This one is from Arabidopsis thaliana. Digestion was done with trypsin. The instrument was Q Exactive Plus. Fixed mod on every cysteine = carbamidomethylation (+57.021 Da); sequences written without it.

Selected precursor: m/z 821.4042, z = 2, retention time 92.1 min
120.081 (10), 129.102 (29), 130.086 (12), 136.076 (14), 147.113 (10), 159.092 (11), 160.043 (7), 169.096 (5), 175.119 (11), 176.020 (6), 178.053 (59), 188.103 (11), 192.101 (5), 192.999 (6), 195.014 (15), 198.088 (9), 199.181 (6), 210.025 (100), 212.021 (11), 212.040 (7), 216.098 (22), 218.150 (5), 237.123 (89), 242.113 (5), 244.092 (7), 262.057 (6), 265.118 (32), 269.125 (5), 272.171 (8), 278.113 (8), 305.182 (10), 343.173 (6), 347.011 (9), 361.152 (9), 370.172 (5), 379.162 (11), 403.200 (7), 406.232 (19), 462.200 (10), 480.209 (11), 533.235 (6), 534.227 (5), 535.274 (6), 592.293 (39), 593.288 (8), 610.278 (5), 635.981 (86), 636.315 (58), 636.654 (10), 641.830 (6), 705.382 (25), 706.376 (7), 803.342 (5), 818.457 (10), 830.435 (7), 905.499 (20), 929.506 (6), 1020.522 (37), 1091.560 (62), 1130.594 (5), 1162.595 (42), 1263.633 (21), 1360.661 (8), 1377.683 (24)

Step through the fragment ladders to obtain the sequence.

The precursor appears at m/z 821.4042 with charge 2+; its neutral mass is 1640.794 Da.

Reading from the C-terminal end, the y series starts at water plus a proton (19.018):
y1 147.113: +128.095 = K
y2 218.150: +71.037 = A
y3 305.182: +87.032 = S
y4 406.232: +101.050 = T
y5 535.274: +129.042 = E
y6 592.293: +57.019 = G
y7 705.382: +113.089 = L/I
y8 818.457: +113.075 = L/I
y9 905.499: +87.042 = S
y10 1020.522: +115.023 = D
y11 1091.560: +71.038 = A
y12 1162.595: +71.035 = A
y13 1263.633: +101.038 = T
y14 1377.683: +114.050 = N
Interval from the last y ion to the full peptide (MH+): 264.12 = a gap that could be T + Y

In the b series, reading runs from the N-terminus and begins at a proton (1.007):
b2 265.118: +264.111 = a gap that could be T + Y
b3 379.162: +114.044 = N
b4 480.209: +101.047 = T

Partial sequence: [264.111 Da]NTAADSLLGETSAK. Any L could be I.

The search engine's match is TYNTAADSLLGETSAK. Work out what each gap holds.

264.111 = TY (calculated 264.111)
Its calculated mass is 1640.789 Da, and the precursor gives 1640.794.

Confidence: high, 99%
Assigned peaks:
- 237.123: a(2)+
- 1091.560: y(11)+
- 1162.595: y(12)+
- 592.293: y(6)+
- 1020.522: y(10)+
- 265.118: b(2)+
- 129.102: y(1)-H2O+
- 705.382: y(7)+
- 1377.683: y(14)+
- 216.098: internal NT
- 1263.633: y(13)+
- 905.499: y(9)+
- 406.232: y(4)+
- 136.076: Y immonium
- 130.086: y(1)-NH3+
- 188.103: internal NT-CO
- 480.209: b(4)+
- 379.162: b(3)+
- 462.200: b(4)-H2O+
- 818.457: y(8)+
- 147.113: y(1)+
- 305.182: y(3)+
- 198.088: internal NT-H2O
- 361.152: b(3)-H2O+
- 1360.661: y(14)-NH3+
- 278.113: internal YN
- 535.274: y(5)+
- 533.235: b(5)-H2O+
- 218.150: y(2)+